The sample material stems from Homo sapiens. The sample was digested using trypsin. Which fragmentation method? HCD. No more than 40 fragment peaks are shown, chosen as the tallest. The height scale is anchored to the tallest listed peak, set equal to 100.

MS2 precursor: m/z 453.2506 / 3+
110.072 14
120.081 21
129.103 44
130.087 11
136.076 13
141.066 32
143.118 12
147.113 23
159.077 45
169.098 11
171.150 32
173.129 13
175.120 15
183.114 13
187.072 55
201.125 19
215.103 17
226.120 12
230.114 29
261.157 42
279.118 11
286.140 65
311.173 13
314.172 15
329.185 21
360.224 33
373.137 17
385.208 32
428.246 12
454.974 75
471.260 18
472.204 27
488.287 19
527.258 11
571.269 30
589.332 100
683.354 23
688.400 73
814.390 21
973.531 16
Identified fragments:
mz,ion
147.113,y1 +K
261.157,y2 +N
360.224,y3 +V
488.287,y4 +Q
589.332,y5 +T
688.400,y6 +V
973.531,y9 +DAV
187.072,b2 +GE
286.140,b3 +V
385.208,b4 +V
571.269,b6 +DA
129.103,y1-H2O
130.087,y1-NH3
471.260,y4-NH3
159.077,a2
173.129,int(VT-CO)
183.114,int(VT-H2O)
201.125,int(VT)
215.103,int(VD)
230.114,int(TQ)
311.173,int(VTQ-H2O)
314.172,int(VVD)
329.185,int(VTQ)
Potential peptides:
- GEVVDAVVTQVNK (near certain)
PTMs: none
Calculated mass: 1356.7249 Da
Precursor mass error: +3.7 ppm
Share of listed intensity explained: 68%
Neutral mass: 1356.730 Da
Order not fixed by the main ion series: G1-E2, D5-A6